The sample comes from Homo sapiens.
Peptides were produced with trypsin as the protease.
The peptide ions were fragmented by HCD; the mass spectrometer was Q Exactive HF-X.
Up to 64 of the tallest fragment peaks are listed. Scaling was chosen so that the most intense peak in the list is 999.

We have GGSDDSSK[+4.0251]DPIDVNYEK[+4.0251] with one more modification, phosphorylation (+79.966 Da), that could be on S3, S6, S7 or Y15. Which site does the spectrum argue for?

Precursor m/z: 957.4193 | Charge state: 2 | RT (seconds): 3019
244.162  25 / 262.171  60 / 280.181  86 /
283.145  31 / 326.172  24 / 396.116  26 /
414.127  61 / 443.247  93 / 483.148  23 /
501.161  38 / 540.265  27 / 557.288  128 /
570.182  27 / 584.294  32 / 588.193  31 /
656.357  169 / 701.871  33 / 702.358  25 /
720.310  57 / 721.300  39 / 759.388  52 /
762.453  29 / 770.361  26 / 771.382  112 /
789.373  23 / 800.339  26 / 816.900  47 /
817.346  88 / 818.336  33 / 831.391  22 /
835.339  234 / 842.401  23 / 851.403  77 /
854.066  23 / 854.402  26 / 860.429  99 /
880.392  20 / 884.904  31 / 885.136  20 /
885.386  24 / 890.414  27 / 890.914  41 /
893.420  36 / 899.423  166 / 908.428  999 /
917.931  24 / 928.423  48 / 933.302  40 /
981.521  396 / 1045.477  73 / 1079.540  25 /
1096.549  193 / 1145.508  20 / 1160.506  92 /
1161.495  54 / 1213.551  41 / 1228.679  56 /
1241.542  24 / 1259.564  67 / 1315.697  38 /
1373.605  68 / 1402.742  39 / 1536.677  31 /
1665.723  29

The modification resides on S3; written in full, GGS[+79.9663]DDSSK[+4.0251]DPIDVNYEK[+4.0251]. The ion evidence from y(13)(2+) at 759.388, y(14)(2+) at 816.900 and y(12) at 1402.742 matches a modified S3 and not a modification on S6. Agreement with y(13)(2+) at 759.388, y(14)(2+) at 816.900 and y(12) at 1402.742 is found for S3 but not for S7. S3, not Y15, is consistent with y(5) at 656.357, y(8) at 981.521 and y(9) at 1096.549.

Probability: 99%
Assigned peaks: 262.171 is y(2)-H2O, 280.181 is y(2), 326.172 is internal DPI, 414.127 is b(5)-H3PO4, 443.247 is y(3), 501.161 is b(6)-H3PO4, 540.265 is y(4)-NH3, 557.288 is y(4), 588.193 is b(7)-H3PO4, 656.357 is y(5), 701.871 is y(12)(2+), 720.310 is b(8)-H3PO4, 759.388 is y(13)(2+), 771.382 is y(6), 816.900 is y(14)(2+), 835.339 is b(9)-H3PO4, 851.403 is y(15)-H3PO4(2+), 908.428 is prec-H3PO4(2+), 933.302 is b(9), 981.521 is y(8), 1045.477 is b(11)-H3PO4, 1079.540 is y(9)-NH3, 1096.549 is y(9), 1160.506 is b(12)-H3PO4, 1228.679 is y(10), 1259.564 is b(13)-H3PO4, 1315.697 is y(11), 1373.605 is b(14)-H3PO4, 1402.742 is y(12), 1536.677 is b(15)-H3PO4, 1665.723 is b(16)-H3PO4